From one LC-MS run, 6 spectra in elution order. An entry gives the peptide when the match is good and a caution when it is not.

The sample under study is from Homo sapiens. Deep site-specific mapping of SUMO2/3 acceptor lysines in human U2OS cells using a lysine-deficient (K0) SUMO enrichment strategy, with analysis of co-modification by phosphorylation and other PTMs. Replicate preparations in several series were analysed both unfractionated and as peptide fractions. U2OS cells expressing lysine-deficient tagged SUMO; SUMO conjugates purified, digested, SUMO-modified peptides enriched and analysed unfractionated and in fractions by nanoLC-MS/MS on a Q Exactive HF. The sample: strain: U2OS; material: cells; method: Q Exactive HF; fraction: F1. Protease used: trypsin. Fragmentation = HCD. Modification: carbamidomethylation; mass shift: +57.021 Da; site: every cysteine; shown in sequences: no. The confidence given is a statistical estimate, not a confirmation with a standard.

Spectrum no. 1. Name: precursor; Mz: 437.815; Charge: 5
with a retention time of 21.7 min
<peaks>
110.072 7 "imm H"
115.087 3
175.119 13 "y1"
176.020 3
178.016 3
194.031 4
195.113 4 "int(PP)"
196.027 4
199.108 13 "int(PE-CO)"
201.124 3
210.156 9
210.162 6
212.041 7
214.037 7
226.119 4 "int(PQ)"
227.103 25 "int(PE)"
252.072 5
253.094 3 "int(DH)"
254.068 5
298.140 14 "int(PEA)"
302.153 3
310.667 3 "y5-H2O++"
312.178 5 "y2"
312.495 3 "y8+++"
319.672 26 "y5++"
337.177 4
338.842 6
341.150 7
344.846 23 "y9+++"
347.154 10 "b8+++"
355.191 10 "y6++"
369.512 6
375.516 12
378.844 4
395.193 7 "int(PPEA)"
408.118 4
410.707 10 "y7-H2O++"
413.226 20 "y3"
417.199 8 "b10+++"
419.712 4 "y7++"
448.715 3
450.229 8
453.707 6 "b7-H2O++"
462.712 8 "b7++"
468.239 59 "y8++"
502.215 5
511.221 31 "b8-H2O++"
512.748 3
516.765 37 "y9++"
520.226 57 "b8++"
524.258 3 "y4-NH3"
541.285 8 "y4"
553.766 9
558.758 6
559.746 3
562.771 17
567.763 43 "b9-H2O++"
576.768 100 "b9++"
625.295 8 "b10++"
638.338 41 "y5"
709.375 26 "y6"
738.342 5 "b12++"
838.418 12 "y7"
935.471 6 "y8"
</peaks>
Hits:
  EERKEDHDLPPEAPQTHR picked at isotope +1 (fairly high)
Modified residues: none; Protein's organism: Homo sapiens; Order not fixed by the main ion series: E1-H7

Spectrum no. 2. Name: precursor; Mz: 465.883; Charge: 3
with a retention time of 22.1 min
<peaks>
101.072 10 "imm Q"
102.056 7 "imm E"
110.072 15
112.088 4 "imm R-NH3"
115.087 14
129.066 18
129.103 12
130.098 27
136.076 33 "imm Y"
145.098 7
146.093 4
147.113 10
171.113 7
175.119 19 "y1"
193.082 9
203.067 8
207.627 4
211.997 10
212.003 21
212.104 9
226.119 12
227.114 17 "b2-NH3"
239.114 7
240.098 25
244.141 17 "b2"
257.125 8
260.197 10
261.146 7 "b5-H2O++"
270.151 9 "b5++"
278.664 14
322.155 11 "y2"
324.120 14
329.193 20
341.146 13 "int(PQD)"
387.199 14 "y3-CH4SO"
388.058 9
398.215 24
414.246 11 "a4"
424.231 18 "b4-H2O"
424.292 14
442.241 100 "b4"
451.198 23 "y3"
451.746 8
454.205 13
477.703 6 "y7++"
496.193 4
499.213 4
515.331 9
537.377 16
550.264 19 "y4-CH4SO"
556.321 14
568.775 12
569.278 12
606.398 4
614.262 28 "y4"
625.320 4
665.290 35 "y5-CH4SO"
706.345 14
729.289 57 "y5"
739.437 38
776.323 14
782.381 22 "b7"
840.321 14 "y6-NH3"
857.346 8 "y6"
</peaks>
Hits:
  SRPTPQDYEM[+15.9949]R (high)
Modified residues: oxidation on M10; Protein's organism: Homo sapiens; Order not fixed by the main ion series: S1-R2, P3-T4

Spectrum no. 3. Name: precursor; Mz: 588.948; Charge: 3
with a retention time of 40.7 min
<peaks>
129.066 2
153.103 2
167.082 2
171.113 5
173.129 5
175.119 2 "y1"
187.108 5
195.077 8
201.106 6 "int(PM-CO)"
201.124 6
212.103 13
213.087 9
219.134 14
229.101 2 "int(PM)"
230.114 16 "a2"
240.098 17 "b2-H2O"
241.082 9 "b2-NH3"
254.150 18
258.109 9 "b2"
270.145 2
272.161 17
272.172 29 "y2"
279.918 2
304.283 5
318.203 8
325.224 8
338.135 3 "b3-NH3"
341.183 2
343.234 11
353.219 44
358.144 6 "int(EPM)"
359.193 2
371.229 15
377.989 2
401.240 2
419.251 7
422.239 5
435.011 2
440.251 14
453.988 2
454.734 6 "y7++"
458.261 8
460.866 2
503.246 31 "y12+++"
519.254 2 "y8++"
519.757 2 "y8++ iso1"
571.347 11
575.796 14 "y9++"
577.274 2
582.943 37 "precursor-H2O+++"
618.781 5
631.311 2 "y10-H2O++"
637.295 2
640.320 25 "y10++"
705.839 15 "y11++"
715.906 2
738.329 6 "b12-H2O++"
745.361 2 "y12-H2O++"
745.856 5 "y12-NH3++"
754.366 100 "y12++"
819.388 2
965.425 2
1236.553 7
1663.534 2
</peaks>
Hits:
  QEPMELESYTREPR (high)
Modified residues: none; Protein's organism: Homo sapiens; Order not fixed by the main ion series: Q1-E2, S8-E12

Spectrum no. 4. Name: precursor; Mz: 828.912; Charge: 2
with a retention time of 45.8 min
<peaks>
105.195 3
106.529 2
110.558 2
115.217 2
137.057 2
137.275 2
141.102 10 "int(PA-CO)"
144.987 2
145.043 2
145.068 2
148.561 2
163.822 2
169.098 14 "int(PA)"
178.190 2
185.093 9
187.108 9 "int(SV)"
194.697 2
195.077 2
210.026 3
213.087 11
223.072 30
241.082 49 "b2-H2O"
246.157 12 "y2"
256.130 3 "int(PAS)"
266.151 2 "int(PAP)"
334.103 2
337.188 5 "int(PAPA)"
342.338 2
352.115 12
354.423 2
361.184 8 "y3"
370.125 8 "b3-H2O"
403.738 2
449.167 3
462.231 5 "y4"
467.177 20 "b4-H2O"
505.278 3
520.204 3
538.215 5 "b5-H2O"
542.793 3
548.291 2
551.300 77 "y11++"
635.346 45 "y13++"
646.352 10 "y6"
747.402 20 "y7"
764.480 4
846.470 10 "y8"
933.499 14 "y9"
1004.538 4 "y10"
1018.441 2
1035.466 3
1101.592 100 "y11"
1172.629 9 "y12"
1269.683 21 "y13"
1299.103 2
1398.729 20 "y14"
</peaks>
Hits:
  [+42.0106]-ESEPAPASVTALTDAR (high)
Modified residues: acetylation on the N-terminus; Protein's organism: Homo sapiens; Order not fixed by the main ion series: E1-S2, A11-L12, A15-R16

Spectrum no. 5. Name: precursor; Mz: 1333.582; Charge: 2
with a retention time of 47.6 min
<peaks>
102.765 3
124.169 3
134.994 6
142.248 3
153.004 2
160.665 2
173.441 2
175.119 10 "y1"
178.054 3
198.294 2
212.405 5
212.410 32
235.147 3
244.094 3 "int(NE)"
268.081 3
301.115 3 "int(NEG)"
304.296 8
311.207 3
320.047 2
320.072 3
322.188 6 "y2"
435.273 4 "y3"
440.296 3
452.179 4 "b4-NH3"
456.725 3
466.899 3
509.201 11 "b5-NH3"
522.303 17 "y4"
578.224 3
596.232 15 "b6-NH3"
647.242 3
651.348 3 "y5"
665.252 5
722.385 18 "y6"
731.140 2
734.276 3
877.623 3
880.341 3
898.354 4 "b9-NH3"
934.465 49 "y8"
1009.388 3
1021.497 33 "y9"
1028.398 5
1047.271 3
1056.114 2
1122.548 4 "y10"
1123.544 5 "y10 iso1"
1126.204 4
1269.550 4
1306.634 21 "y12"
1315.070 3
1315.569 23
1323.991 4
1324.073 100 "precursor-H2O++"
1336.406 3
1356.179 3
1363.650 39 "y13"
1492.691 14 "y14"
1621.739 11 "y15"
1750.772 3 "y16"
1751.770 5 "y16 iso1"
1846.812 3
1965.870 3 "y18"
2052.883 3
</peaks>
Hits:
  QPNEGSSSQEEEGPSTSPDAESLFR picked at isotope +1 (medium)
  Q[+0.9840]PNEGSSSQEEEGPSTSPDAESLFR (very low)
Protein's organism: Homo sapiens

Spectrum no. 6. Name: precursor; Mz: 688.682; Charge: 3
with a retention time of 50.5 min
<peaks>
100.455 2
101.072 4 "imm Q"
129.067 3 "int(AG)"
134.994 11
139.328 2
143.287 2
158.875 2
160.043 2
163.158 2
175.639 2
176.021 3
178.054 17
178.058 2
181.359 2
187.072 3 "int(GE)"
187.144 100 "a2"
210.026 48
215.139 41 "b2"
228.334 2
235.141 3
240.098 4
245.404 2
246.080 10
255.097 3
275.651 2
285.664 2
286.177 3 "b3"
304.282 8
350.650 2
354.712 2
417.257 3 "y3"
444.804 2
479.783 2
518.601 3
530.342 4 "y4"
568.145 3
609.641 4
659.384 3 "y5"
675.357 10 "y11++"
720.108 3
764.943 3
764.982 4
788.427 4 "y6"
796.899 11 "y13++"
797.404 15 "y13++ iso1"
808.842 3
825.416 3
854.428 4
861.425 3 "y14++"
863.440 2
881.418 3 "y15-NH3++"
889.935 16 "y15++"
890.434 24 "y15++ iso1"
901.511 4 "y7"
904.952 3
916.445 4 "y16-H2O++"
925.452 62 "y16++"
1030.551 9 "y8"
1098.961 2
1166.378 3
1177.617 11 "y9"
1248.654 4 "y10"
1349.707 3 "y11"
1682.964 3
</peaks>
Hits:
  TLAGEN[+0.9840]QTAFEIEELNRK (low)
  TLAGENQ[+0.9840]TAFEIEELNRK (low)
Same sequence; the site is what is uncertain.
Protein's organism: Homo sapiens